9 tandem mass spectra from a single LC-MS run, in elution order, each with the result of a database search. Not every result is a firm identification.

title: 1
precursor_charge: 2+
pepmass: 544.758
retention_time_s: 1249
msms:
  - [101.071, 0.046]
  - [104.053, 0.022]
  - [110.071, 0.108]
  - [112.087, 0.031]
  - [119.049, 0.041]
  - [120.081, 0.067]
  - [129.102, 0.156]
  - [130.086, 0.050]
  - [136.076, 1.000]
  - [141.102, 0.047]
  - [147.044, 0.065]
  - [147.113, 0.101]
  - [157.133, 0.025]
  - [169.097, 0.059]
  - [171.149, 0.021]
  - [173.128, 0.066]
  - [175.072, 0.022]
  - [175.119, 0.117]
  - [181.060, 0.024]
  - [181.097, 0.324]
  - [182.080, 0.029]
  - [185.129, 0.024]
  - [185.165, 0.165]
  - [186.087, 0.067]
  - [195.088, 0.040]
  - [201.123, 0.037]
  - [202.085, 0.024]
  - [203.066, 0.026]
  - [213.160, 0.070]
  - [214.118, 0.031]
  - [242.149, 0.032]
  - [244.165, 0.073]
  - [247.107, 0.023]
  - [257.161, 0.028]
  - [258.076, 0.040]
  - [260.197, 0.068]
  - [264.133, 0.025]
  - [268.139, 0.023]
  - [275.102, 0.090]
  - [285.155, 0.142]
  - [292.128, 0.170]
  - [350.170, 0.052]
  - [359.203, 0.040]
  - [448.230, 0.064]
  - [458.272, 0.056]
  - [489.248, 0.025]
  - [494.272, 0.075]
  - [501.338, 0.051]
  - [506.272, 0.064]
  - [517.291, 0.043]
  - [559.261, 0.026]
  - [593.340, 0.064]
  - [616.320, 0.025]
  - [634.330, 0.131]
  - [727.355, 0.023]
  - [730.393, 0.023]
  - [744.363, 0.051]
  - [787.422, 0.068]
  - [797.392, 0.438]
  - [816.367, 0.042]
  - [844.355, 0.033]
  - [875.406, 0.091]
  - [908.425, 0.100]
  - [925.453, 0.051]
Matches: {"YQYQRPAY": "99%"}
Explained intensity: 46%
Interpreted peaks: 136.076 = imm(Y); 797.392 = y6+; 292.128 = b2+; 634.330 = y5+; 908.425 = y7-NH3+; 275.102 = b2-NH3+; 506.272 = y4+; 448.230 = YQR internal; 169.097 = PA internal; 350.170 = y3+; 925.453 = y7+; 141.102 = PA-CO internal; 101.071 = imm(Q); 112.087 = imm(R-NH3); 182.080 = y1+; 489.248 = y4-NH3+; 264.133 = a2+

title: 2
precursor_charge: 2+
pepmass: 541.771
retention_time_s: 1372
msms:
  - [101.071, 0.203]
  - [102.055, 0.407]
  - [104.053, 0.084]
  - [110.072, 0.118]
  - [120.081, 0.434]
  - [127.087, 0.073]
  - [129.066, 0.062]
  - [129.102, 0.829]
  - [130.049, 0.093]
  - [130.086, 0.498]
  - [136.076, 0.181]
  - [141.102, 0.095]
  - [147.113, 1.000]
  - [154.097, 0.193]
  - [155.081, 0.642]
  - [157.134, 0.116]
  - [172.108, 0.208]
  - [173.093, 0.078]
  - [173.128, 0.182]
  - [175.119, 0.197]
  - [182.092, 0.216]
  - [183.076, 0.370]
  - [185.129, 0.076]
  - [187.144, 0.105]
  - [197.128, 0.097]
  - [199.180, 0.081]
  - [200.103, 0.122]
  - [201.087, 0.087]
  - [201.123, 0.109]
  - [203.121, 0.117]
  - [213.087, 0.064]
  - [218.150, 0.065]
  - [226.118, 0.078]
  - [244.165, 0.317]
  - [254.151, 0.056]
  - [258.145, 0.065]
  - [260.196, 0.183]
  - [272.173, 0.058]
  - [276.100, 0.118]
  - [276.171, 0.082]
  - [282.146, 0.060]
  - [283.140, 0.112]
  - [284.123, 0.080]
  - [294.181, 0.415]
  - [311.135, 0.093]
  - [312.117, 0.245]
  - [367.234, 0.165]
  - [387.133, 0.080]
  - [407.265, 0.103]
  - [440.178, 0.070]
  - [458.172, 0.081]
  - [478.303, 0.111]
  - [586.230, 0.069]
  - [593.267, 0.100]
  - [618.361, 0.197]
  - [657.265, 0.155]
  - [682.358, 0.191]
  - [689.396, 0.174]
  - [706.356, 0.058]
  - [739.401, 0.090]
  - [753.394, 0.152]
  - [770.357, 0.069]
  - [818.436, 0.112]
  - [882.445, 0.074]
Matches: {"QAEAGM[Oxidation]ALFK picked at isotope +1": "99%"}
Explained intensity: 64%
Interpreted peaks: 147.113 = y1+; 129.102 = y1-H2O+; 130.086 = y1-NH3+; 120.081 = imm(F); 294.181 = y2+; 102.055 = imm(E); 183.076 = b2-NH3+; 312.117 = b3-NH3+; 182.092 = b2-H2O+; 172.108 = a2+; 101.071 = a1+; 618.361 = y6-CH4SO+; 682.358 = y6+; 689.396 = y7-CH4SO+; 657.265 = b7-H2O+; 753.394 = y7+; 200.103 = b2+; 276.100 = AGM[Oxidation] internal; 157.134 = AL-CO internal; 818.436 = y8-CH4SO+; 478.303 = y4+; 407.265 = y3+; 311.135 = b3-H2O+; 201.087 = AE internal; 104.053 = imm(M); 276.171 = y2-H2O+; 173.093 = AE-CO internal; 185.129 = AL internal; 882.445 = y8+; 440.178 = b5-NH3+; 586.230 = b6-H2O+; 129.066 = AG internal

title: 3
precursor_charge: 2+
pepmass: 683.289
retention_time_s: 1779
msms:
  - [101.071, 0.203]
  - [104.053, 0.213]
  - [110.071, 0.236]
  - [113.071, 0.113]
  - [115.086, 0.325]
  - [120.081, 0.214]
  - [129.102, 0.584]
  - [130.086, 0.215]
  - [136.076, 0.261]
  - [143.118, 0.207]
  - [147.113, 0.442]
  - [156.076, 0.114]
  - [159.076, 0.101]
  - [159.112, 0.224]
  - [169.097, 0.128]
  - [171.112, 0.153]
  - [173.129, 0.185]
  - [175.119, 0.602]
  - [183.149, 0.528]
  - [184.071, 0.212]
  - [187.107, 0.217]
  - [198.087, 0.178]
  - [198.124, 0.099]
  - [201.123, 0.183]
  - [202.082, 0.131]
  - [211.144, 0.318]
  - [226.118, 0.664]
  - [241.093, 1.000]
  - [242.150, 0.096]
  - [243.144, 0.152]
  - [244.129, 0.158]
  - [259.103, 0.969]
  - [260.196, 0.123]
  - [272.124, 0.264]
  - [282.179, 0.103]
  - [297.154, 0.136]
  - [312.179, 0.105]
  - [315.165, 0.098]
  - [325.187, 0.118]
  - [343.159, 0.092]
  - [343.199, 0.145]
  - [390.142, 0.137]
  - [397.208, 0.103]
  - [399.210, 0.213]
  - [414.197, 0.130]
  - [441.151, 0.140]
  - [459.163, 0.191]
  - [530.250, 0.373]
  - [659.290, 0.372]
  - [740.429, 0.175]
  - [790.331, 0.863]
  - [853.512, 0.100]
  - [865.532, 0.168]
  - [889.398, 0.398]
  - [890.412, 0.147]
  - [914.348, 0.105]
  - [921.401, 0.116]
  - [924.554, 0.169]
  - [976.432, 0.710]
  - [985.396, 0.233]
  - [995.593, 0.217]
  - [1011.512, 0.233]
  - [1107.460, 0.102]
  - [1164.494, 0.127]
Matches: {"[Carbamyl]-GTGMSVMEMSHR": "85%", "something unlisted": "15%"}
Explained intensity: 47%
Interpreted peaks: 241.093 = b3-H2O+; 259.103 = b3+; 790.331 = y6+; 976.432 = y8+; 175.119 = y1+; 889.398 = y7+; 530.250 = y4+; 659.290 = y5+; 110.071 = imm(H); 159.112 = SV-CO internal; 187.107 = SV internal; 104.053 = imm(M); 399.210 = y3+; 184.071 = b2-H2O+; 459.163 = b5-H2O+; 390.142 = b4+; 202.082 = b2+; 169.097 = SV-H2O internal; 1164.494 = y10+; 312.179 = y2+; 159.076 = TG internal

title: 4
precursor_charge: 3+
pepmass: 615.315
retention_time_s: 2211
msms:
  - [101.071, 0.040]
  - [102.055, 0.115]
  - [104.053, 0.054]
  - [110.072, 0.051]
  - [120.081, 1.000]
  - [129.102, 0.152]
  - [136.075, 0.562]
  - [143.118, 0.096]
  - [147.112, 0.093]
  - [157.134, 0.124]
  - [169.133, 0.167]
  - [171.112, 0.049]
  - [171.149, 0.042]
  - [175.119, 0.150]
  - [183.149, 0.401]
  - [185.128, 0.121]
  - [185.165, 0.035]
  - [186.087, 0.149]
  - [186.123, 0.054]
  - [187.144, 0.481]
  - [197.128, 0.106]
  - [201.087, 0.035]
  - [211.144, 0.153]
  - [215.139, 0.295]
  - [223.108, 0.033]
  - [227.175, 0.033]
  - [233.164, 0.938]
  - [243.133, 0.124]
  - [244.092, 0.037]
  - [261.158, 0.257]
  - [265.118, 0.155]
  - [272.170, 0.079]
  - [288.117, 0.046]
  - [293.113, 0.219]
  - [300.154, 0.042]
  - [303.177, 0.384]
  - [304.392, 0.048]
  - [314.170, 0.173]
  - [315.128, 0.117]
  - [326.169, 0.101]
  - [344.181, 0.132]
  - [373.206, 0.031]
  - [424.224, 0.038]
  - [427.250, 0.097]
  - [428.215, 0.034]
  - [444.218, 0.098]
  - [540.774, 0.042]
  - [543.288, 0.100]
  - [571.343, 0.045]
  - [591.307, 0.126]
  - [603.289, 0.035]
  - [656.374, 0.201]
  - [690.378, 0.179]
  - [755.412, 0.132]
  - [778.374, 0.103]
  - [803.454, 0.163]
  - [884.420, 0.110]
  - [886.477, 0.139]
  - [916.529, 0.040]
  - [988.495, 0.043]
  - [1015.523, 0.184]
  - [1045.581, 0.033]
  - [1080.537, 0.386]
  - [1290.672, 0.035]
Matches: {"FIYEPLPVESHLDQR picked at isotope +1": "98%"}
Explained intensity: 55%
Interpreted peaks: 120.081 = imm(F); 233.164 = a2+; 136.075 = imm(Y); 183.149 = PL-CO internal; 1080.537 = y9+; 303.177 = y2+; 261.158 = b2+; 293.113 = YE internal; 169.133 = PV-CO internal; 265.118 = YE-CO internal; 211.144 = PL internal; 175.119 = y1+; 102.055 = imm(E); 884.420 = y7+; 197.128 = PV internal; 326.169 = PVE internal; 110.072 = imm(H); 540.774 = y9++; 101.071 = imm(Q); 424.224 = b3+; 244.092 = DQ internal; 1290.672 = y11+

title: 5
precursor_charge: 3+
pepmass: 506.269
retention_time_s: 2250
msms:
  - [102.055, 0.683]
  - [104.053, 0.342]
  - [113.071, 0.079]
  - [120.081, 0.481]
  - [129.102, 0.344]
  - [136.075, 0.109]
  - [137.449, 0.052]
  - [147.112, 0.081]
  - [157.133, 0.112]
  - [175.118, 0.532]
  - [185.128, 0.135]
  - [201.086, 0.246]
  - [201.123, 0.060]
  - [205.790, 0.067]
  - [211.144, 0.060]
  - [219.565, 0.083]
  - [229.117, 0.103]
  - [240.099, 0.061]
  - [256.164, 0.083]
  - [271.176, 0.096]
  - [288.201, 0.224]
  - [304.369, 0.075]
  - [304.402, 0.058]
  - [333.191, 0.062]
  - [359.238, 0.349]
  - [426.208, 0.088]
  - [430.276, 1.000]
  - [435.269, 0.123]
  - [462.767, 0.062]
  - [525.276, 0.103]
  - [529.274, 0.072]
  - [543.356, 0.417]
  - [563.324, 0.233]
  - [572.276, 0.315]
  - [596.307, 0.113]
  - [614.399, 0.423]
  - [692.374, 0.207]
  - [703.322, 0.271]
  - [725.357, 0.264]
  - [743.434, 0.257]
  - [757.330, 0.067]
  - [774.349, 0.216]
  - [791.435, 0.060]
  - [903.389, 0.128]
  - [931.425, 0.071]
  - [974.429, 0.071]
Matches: {"K[Carbamyl]RDEMAEALAALR": "70%", "[Carbamyl]-KRDEMAEALAALR": "15%", "something unlisted": "15%"}
Localization is not certain.
Interpreted peaks for the first candidate: 430.276 = y4+; 102.055 = imm(E); 175.118 = y1+; 614.399 = y6+; 543.356 = y5+; 359.238 = y3+; 104.053 = imm(M); 572.276 = b4+; 703.322 = b5+; 743.434 = y7+; 201.086 = AE internal; 288.201 = y2+; 774.349 = b6+; 185.128 = AL internal; 903.389 = b7+; 157.133 = AL-CO internal; 271.176 = y2-NH3+; 426.208 = b3-NH3+; 256.164 = ALA internal; 529.274 = y10-NH3++; 974.429 = b8+; 757.330 = b6-NH3+

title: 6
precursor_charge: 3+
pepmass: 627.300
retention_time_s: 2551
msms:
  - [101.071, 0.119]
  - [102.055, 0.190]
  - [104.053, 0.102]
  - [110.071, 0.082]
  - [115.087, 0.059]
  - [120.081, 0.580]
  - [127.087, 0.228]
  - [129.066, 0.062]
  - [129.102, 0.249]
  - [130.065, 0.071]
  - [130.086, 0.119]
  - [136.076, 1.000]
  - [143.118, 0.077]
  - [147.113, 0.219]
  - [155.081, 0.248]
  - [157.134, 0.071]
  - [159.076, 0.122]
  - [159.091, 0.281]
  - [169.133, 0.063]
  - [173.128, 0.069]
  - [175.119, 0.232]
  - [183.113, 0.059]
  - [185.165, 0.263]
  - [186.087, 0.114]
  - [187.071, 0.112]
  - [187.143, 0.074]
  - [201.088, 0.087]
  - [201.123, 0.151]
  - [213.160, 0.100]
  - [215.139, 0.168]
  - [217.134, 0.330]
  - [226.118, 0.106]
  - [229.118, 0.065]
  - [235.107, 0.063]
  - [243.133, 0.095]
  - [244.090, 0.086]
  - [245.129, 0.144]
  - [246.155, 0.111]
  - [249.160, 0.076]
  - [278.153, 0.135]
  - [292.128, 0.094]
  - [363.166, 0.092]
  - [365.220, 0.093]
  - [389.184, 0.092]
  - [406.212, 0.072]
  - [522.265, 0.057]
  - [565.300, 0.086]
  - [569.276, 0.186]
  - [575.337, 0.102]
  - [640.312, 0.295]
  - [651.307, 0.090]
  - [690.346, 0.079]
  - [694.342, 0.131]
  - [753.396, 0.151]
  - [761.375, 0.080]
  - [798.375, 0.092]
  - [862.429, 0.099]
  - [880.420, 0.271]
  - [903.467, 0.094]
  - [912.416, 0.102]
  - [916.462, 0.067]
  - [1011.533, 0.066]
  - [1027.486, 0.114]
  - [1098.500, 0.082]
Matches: {"LVN[Deamidated]ASYDAEYLAYQMK": "60%", "LVNASYDAEYLAYQMK picked at isotope +1": "30%"}
A deamidated peptide is hard to tell from a heavier isotope of the unmodified one.
Interpreted peaks for the first candidate: 136.076 = imm(Y); 640.312 = y5+; 185.165 = a2+; 129.102 = y1-H2O+; 147.113 = y1+; 102.055 = imm(E); 569.276 = y4+; 753.396 = y6+; 278.153 = y2+; 101.071 = imm(Q); 130.086 = y1-NH3+; 1027.486 = y8-H2O+; 104.053 = imm(M); 213.160 = b2+; 389.184 = y3-NH3+; 363.166 = AYQ internal; 406.212 = y3+; 916.462 = y7+

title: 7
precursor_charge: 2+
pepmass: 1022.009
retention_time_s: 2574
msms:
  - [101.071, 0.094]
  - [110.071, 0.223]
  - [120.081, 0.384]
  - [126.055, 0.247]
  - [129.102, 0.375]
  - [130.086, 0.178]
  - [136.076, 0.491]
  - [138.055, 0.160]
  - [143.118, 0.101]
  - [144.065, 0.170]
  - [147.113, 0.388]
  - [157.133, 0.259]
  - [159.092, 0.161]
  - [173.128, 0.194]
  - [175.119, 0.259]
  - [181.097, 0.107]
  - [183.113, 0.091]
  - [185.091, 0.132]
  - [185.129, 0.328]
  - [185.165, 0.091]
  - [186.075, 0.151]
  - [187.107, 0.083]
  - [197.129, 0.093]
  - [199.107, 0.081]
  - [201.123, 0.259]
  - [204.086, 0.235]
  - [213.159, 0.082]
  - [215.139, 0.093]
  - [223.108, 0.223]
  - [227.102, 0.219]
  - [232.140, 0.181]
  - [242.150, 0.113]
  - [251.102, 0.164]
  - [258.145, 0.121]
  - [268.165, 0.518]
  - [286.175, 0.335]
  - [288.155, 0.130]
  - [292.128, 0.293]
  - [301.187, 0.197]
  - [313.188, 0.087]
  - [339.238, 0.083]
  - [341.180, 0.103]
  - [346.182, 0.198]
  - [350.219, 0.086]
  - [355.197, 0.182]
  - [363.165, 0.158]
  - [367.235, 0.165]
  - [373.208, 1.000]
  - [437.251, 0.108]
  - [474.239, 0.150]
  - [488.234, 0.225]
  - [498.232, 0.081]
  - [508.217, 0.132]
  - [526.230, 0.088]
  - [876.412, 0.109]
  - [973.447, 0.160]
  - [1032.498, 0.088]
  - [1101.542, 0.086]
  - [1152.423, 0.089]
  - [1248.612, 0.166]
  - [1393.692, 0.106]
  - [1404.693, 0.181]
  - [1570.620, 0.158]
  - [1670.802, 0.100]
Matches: none found

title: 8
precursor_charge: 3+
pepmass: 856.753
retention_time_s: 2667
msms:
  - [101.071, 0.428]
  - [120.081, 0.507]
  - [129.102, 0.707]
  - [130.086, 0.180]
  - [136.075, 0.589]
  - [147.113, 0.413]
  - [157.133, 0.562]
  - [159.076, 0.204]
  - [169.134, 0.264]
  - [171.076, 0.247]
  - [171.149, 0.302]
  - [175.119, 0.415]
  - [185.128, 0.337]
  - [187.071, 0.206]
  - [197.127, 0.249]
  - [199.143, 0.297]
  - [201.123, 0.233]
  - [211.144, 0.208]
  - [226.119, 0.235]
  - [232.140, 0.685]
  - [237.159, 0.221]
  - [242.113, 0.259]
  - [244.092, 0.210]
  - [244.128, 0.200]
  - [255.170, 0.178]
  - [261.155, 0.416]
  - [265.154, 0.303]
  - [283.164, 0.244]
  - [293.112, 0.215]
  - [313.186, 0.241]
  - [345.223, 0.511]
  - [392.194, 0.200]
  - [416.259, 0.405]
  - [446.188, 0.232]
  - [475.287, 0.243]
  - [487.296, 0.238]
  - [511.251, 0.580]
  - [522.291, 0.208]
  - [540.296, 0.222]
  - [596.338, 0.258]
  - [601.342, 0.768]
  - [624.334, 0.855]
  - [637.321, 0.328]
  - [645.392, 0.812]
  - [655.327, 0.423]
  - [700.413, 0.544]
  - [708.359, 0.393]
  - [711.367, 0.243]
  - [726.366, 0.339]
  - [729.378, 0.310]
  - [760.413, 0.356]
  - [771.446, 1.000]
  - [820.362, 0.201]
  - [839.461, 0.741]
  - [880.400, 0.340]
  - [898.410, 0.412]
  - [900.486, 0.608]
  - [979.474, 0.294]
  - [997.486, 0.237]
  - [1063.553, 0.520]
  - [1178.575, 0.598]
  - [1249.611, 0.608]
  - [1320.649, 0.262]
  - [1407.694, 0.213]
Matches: {"EAIGSASTSRVTSAADYEAVNAALGR picked at isotope +1": "90%"}
Explained intensity: 36%
Interpreted peaks: 771.446 = y8+; 601.342 = y6+; 232.140 = y2+; 900.486 = y9+; 1249.611 = y12+; 1178.575 = y11+; 136.075 = imm(Y); 511.251 = b6-H2O+; 700.413 = y7+; 1063.553 = y10+; 345.223 = y3+; 175.119 = y1+; 416.259 = y4+; 1320.649 = y13+; 313.186 = AALG internal; 487.296 = y5+; 1407.694 = y14+

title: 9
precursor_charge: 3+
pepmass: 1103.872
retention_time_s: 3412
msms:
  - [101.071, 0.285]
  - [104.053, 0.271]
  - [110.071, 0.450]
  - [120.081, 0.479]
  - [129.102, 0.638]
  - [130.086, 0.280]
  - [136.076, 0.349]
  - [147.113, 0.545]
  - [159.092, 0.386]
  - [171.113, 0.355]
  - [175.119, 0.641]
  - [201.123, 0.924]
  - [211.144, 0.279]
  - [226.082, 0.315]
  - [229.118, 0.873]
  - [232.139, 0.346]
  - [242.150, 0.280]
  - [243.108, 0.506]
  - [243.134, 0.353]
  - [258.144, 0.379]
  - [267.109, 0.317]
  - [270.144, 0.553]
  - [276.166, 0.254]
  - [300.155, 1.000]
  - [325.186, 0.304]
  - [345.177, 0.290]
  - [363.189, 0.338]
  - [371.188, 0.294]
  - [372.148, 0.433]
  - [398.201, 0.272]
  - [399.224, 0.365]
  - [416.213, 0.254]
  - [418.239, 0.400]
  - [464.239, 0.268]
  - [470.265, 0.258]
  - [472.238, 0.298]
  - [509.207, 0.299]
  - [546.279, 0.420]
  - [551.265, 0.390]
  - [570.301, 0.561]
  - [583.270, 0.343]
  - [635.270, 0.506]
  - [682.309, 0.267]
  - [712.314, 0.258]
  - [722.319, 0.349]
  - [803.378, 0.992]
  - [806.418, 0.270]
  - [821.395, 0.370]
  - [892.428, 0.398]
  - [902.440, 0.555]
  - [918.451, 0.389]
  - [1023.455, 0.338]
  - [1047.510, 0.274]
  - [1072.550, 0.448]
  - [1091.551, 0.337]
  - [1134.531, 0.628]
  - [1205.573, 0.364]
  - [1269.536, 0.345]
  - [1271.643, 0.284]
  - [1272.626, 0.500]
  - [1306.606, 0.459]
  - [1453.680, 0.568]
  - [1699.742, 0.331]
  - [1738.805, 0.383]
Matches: {"SSLGATTFPLVMEHVDAVFTASEEEIEAATR picked at isotope +1": "90%"}
Explained intensity: 34%
Interpreted peaks: 803.378 = y15-H2O++; 175.119 = y1+; 1134.531 = y10+; 1453.680 = y13+; 270.144 = b3-H2O+; 1272.626 = y23++; 120.081 = imm(F); 1306.606 = y12+; 110.071 = imm(H); 418.239 = y4+; 918.451 = y8+; 1738.805 = y16+; 258.144 = SLG internal; 1205.573 = y11+; 345.177 = b4+; 242.150 = LGA internal; 1047.510 = y9+; 398.201 = b5-H2O+; 104.053 = imm(M); 416.213 = b5+; 276.166 = y2+

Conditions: Sample organism: Prorocentrum donghaiense. Sample conditions: material: cells (field phytoplankton); setting: coastal sea, dinoflagellate bloom area; extract: tryptic peptides, high-pH reversed-phase fraction. Digest: trypsin. Fragmentation: HCD; instrument: Q Exactive HF.